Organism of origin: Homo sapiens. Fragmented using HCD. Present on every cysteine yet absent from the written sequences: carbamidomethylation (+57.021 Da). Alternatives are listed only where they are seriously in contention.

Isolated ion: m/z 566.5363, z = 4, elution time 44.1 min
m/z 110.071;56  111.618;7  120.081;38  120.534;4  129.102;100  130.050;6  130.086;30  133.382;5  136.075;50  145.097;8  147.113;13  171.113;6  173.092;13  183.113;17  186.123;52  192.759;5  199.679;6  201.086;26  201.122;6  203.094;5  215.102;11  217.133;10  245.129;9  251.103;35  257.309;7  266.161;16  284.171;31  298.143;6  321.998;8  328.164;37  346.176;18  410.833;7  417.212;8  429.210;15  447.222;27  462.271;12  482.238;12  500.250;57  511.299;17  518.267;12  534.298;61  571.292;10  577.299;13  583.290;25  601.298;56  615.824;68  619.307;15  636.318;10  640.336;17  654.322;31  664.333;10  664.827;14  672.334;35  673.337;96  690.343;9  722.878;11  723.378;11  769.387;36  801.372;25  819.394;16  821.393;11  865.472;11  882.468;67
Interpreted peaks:
ion	m/z
y1 +K	147.113
y2 +H	284.171
y4 +NL	511.299
y5 +E	640.336
y6 +E	769.387
y7 +L	882.468
y9++ +GK	534.298
y10++ +Y	615.824
y11++ +D	673.337
y12++ +V	722.878
b3 +TPF	346.176
b4 +T	447.222
b5 +A	518.267
b6 +T	619.307
b7 +A	690.343
b8 +E	819.394
y1-H2O	129.102
y1-NH3	130.086
y2-H2O	266.161
y11-H2O++	664.333
y11-NH3++	664.827
b3-H2O	328.164
b4-H2O	429.210
b5-H2O	500.250
b6-H2O	601.298
b7-H2O	672.334
b8-H2O	801.372
a2	171.113
int TA-CO	145.097
int TA	173.092
int GK	186.123
int AE	201.086
int VD	215.102
int PF-CO	217.133
int PF	245.129
int PFTA	417.212
int YGKL	462.271
imm H	110.071
imm F	120.081
imm Y	136.075
y12++ isotope	723.378
Assignment: TPFTATAEVDYGKLEENLHK (confidence 80%); or PTFTATAEVDYGKLEENLHK (confidence 15%)
Neutral mass: 2262.116 Da